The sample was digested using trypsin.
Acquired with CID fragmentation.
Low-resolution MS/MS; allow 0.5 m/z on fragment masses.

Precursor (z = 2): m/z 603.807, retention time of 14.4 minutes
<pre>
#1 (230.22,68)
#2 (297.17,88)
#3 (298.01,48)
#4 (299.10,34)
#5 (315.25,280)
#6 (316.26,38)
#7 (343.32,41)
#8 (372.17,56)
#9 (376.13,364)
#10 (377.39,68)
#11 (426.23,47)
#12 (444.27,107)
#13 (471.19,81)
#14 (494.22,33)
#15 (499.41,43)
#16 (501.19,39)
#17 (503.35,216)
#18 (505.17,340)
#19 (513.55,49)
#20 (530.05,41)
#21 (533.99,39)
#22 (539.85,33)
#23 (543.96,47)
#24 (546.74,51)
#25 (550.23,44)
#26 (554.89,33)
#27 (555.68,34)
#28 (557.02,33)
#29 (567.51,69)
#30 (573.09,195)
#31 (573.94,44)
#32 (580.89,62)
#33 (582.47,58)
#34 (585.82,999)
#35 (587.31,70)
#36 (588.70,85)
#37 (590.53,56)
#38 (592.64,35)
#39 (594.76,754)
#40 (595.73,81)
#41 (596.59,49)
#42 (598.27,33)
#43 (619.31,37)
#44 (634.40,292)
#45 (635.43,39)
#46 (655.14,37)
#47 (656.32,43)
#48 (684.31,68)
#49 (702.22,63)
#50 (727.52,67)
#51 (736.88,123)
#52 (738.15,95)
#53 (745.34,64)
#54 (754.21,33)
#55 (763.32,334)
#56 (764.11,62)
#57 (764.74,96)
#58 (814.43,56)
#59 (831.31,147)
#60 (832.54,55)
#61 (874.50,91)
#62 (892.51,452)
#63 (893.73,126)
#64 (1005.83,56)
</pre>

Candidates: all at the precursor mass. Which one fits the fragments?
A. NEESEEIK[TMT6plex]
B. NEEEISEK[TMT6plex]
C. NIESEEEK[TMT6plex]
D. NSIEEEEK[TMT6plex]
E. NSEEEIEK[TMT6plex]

D, NSIEEEEK[TMT6plex].

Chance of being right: 99%
Peaks accounted for: 594.76: precursor-H2O^2, 892.51: y5, 376.13: y1, 505.17: y2, 763.32: y4, 634.40: y3, 315.25: b3, 503.35: y6^2, 573.09: b5, 831.31: b7, 444.27: b4, 874.50: y5-H2O, 297.17: b3-H2O, 684.31: b6-H2O, 745.34: y4-H2O, 702.22: b6, 426.23: b4-H2O, 573.94: b5+i, 635.43: y3+i